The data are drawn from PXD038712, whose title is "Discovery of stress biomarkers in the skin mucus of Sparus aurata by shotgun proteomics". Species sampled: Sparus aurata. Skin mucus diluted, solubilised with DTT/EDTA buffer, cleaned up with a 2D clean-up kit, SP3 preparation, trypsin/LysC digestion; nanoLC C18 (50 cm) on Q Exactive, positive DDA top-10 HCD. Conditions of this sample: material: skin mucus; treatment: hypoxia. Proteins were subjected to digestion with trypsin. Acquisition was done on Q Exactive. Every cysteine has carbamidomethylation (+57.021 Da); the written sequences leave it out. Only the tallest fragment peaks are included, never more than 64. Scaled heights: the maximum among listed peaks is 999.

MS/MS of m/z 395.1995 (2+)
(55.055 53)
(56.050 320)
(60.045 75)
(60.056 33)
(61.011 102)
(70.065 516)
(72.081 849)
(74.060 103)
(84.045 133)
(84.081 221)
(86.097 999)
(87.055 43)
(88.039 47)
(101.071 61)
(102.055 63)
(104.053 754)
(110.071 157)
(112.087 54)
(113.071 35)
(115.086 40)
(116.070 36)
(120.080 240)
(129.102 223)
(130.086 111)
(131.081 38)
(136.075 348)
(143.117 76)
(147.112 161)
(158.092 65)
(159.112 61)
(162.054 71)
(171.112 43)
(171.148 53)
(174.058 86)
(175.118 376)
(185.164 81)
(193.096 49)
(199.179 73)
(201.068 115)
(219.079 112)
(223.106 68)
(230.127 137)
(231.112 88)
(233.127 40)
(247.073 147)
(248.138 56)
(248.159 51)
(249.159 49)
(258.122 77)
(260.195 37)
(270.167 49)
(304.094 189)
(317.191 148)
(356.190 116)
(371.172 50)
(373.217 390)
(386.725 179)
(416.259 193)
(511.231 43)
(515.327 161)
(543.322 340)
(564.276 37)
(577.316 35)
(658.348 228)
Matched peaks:
P immonium	70.065
T immonium	74.060
L/I immonium	86.097
D immonium	88.039
M immonium	104.053
R-NH3 immonium	112.087
int GL-CO	143.117
y1-NH3	158.092
int GL	171.112
y1	175.118
a2	219.079
b2	247.073
b3	304.094
y3-NH3	356.190
y3	373.217
y5	543.322
y6	658.348
Putative peptide: MDGLPTR (prob. 99%)
Theoretical neutral mass: 788.3851 Da
Intensity explained: 46%
Bond coverage: 5 of 6